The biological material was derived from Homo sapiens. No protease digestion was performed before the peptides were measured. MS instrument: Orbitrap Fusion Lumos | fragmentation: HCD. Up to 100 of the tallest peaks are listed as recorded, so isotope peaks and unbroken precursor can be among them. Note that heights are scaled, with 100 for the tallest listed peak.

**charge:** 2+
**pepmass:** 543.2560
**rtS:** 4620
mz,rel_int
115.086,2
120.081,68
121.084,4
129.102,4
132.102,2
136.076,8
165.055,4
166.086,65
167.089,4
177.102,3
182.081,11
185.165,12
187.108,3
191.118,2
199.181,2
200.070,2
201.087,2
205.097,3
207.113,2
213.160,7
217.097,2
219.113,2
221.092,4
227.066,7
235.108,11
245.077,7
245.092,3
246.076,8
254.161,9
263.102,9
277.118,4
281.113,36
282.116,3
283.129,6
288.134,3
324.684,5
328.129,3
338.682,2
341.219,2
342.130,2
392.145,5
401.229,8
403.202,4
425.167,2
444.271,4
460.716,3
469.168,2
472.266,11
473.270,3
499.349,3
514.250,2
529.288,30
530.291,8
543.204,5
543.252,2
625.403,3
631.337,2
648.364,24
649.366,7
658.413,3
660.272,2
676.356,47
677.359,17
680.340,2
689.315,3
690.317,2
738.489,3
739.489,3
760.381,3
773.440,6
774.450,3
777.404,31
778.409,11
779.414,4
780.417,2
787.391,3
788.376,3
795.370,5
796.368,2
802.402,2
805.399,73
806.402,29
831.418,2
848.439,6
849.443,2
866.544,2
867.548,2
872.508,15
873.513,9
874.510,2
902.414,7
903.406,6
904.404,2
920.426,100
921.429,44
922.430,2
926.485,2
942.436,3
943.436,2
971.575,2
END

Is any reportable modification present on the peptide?
The answer is no.

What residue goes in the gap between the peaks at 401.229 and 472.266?
The match is alanine (A): gap 71.037, residue mass 71.037.

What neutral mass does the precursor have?
Neutral mass: 1084.497 Da; formula: (m/z − 1.00728) × 2.

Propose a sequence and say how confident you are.
RPFAGFEDF
Assignment confidence: 99%
Also possible: nothing close

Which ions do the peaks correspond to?
immonium F = 120.081; immonium F iso1 = 121.084; y1 = 166.086; y1 iso1 = 167.089; int(GF-28) = 177.102; int(FA-28) = 191.118; int(GF) = 205.097; int(FA) = 219.113; int(ED-18) = 227.066; int(ED) = 245.077; b2 = 254.161; y2-18 = 263.102; int(FE) = 277.118; y2 = 281.113; y2 iso1 = 282.116; b6^2 = 338.682; y3-18 = 392.145; b3 = 401.229; b7^2 = 403.202; a4 = 444.271; b8^2 = 460.716; b4 = 472.266; b4 iso1 = 473.270; b5 = 529.288; b5 iso1 = 530.291; precursor^2 = 543.252; a6 = 648.364; a6 iso1 = 649.366; b6 = 676.356; b6 iso1 = 677.359; a7 = 777.404; a7 iso1 = 778.409; a7 iso2 = 779.414; a7 iso3 = 780.417; b7-18 = 787.391; b7-17 = 788.376; b7 = 805.399; b7 iso1 = 806.402; b8-18 = 902.414; b8-17 = 903.406; b8-17 iso1 = 904.404; b8 = 920.426; b8 iso1 = 921.429; b8 iso2 = 922.430

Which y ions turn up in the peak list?
y1 and y2.

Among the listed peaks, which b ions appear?
b2, b3, b4, b5, b6, b7 and b8.